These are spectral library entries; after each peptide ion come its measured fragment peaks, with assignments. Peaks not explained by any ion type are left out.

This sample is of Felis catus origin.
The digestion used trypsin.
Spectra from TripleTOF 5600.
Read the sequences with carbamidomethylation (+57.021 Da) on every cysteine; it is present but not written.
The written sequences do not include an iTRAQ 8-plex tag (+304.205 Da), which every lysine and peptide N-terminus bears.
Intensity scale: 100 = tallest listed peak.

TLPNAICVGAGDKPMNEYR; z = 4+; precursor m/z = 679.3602
<peaks>
519.341	100 b2
406.262	79 b1
809.361	70 y6
801.474	56 b5
1541.775	42 y11
133.044	24 Imm-C(cam)
621.334	24 y7^2
730.434	24 b4
662.324	20 y15^3
605.351	16 GDK internal
491.358	16 a2
501.330	15 b2-H2O
712.295	15 y5
158.092	14 y1-NH3
581.277	13 y4
792.336	13 y6-NH3
1241.639	11 y7
</peaks>
How sure: secure, 99%

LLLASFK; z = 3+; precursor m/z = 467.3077
<peaks>
418.295	100 b1
531.380	64 b2
451.317	39 y1
644.467	15 b3
685.429	9 y3
390.305	9 a1
598.395	9 y2
503.392	6 a2
616.468	4 a3
715.504	4 b4
784.514	3 b5-H2O
</peaks>
How sure: probable, 95%

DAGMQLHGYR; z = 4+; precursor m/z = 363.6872
<peaks>
532.272	100 y4
395.201	99 y3
110.071	93 Imm-H
420.238	88 b1
645.359	73 y5
515.245	33 y4-NH3
392.246	27 a1
756.367	23 y6-NH3
338.176	22 y2
</peaks>
How sure: probable, 95%

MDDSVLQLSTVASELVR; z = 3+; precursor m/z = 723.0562
<peaks>
852.411	100 b5
753.346	89 b4
666.306	78 b3
674.386	76 y6
1093.545	69 b7
961.523	67 y9
735.317	64 b4-H2O
824.410	54 a5
965.503	48 b6
834.403	41 b5-H2O
773.455	39 y7
551.273	32 b2
1074.609	29 y10
175.118	24 y1
387.266	21 y3
257.163	16 y2-NH3
1056.607	14 y10-H2O
516.307	13 y4
158.092	13 y1-NH3
274.190	13 y2
656.384	12 y6-H2O
1185.625	11 y11-NH3
943.527	11 y9-H2O
288.116	11 ASE internal
</peaks>
How sure: secure, 99%

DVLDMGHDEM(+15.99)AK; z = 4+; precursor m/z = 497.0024
<peaks>
420.237	100 b1
519.304	29 b2
110.070	14 Imm-H
451.310	9 y1
441.153	8 DMGH internal
491.313	8 a2
195.088	8 GH internal
253.093	6 HD internal
747.422	6 b4
167.094	5 GH-CO internal
734.437	4 y4-CH4SO
1289.620	4 y9-CH4SO
522.364	3 y2
326.129	3 MGH internal
605.393	3 y3-CH4SO
913.462	3 y5
219.078	3 M(+15.99)A internal
229.119	2 LD internal
594.289	2 b8^2
632.400	2 b3
382.134	2 HDE internal
545.264	2 y7-H2O^2
525.764	2 y6^2
364.125	2 HDE-H2O internal
935.495	2 b6
1402.705	2 y10-CH4SO
878.450	2 b5
</peaks>
How sure: secure, 99%